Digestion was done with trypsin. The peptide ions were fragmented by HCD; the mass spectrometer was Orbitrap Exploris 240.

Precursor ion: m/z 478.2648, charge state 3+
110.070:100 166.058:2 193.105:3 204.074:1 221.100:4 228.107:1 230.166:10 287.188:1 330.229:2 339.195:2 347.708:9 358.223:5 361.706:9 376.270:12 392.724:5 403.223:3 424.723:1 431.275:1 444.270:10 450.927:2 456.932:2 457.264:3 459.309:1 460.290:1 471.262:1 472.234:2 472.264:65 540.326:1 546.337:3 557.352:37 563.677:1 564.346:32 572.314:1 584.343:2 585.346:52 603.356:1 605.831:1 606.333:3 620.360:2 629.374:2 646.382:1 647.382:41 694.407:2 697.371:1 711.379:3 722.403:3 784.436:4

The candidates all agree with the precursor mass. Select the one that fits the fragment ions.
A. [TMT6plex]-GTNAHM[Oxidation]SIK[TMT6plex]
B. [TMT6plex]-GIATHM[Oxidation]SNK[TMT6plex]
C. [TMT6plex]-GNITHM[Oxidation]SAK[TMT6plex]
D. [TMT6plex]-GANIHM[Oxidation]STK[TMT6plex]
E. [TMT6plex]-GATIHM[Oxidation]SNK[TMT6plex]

D ([TMT6plex]-GANIHM[Oxidation]STK[TMT6plex]). Count the b and y ions that match: 2 for A, 2 for B, 2 for C, 10 for D and 3 for E.

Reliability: 99%
Assigned peaks:
- Imm-H, 110.07
- cleaved tag, 230.17
- b1, 287.19
- a2, 330.23
- b2, 358.22
- b5++, 361.71
- y1, 376.27
- y5-CH4SO++, 392.72
- y5++, 424.72
- a3, 444.27
- prec-CH4SO+++, 456.93
- y2-H2O, 459.31
- y2-NH3, 460.29
- b3, 472.26
- y3-H2O, 546.34
- a4, 557.35
- y3, 564.35
- b4, 585.35
- y4-CH4SO, 647.38
- a5, 694.41
- y4, 711.38
- b5, 722.40
- y5-CH4SO, 784.44